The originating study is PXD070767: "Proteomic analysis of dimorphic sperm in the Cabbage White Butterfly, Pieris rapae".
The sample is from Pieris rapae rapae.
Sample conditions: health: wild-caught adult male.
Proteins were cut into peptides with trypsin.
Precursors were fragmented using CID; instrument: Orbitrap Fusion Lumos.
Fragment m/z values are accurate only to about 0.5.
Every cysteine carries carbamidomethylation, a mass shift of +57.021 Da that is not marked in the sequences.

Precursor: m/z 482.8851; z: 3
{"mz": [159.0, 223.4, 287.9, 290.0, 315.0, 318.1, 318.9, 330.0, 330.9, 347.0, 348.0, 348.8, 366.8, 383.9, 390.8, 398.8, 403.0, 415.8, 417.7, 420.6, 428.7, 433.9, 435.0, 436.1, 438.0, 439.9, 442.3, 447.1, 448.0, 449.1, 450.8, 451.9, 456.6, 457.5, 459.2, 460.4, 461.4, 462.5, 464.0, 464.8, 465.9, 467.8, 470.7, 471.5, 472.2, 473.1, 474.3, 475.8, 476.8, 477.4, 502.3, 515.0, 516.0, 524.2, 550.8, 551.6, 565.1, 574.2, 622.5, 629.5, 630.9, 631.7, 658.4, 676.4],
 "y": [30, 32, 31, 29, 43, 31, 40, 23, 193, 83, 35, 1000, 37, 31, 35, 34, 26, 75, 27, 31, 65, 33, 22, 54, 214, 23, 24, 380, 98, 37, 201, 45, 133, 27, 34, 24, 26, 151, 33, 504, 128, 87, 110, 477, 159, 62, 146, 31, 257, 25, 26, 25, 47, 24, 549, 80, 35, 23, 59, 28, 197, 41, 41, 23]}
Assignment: WCAEPELDDRR [0.98]
Theoretical neutral mass: 1445.6358 Da; Mass error: -1.6 ppm; Explained intensity: 15%; Cleavages seen: 3 of 10
Annotated peaks: y7++ = 450.8; y9++ +AE = 550.8; y10++ +C = 630.9; b2 +WC = 347.0